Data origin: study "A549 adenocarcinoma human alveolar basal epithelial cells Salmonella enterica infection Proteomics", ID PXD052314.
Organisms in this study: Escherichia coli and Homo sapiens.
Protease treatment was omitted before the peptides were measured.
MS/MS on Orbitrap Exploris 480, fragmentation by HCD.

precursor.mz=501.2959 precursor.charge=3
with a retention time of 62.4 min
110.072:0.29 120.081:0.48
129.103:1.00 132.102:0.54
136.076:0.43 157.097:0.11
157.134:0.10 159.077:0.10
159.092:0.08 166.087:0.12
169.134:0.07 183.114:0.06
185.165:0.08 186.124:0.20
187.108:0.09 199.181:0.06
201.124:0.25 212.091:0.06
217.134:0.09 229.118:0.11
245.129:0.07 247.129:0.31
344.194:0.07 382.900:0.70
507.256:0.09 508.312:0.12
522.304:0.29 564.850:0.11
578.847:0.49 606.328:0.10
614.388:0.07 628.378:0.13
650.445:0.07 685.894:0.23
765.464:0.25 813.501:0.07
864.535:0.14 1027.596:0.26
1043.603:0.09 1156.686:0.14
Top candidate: TGGKYVPRAILVDL
ID confidence: 0.99
PTMs: none
Molecular formula: C69H116N18O19
Calculated monoisotopic mass: 1500.8664 Da
Precursor mass error: -0.4 ppm
Intensity explained: 39%
From protein: Tubulin beta chain (TUBB, P07437)
Location: 55-68
Observed mass: 1500.866 Da
Residues the ladder does not order: T1-G2, G3-K4, P7-I10
Assigned peaks: 132.10: y1, 136.08: imm Y, 159.08: b2, 229.12: y2-H2O, 245.13: b5-H2O²⁺, 247.13: y2, 344.19: b4, 507.26: b5, 522.30: b10²⁺, 578.85: b11²⁺, 606.33: b6, 628.38: b12²⁺, 685.89: b13²⁺, 1043.60: b10, 1156.69: b11